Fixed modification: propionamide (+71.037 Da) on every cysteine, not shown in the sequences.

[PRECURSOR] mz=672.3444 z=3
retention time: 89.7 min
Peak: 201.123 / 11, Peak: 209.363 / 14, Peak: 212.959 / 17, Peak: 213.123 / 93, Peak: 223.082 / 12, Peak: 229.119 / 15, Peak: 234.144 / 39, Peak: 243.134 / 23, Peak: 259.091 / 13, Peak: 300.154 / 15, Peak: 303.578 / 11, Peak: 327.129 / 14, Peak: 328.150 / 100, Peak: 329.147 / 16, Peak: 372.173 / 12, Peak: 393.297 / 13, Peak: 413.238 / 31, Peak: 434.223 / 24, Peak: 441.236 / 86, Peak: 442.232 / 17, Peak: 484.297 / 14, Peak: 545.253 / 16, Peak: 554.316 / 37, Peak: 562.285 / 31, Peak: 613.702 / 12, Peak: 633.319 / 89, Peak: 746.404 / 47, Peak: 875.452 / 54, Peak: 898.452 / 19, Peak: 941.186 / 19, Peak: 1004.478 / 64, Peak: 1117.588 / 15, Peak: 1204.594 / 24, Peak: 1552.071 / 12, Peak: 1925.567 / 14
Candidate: (+27.99)-LADLLEQSLEELAQAESK (highly likely, 90%)
Matched intensity: 86%
Backbone bonds with an ion: 13 of 17
Species: Bos taurus
Neutral mass: 2014.011 Da
Residues whose order the peaks leave open: L1-A2, E6-Q7, A15-E16, S17-K18
Explained peaks:
201.123 SL internal
213.123 b2+
229.119 DL internal
234.144 y2+
243.134 LE internal
259.091 EE internal
300.154 a3+
328.150 b3+
329.147 QAE internal
372.173 LEE internal
413.238 a4+
434.223 y4+
441.236 b4+
442.232 ELAQ internal
545.253 y5-NH3+
554.316 b5+
562.285 y5+
633.319 y6+
746.404 y7+
875.452 y8+
898.452 b8+
1004.478 y9+
1117.588 y10+
1204.594 y11+

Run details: The analysed material came from Bos taurus. The sample: strain: German Holstein; material: kidney cortex and medulla; medium: total mixed ration, 15% crude protein. Digest: trypsin. Tandem mass spectra were obtained on Q Exactive HF.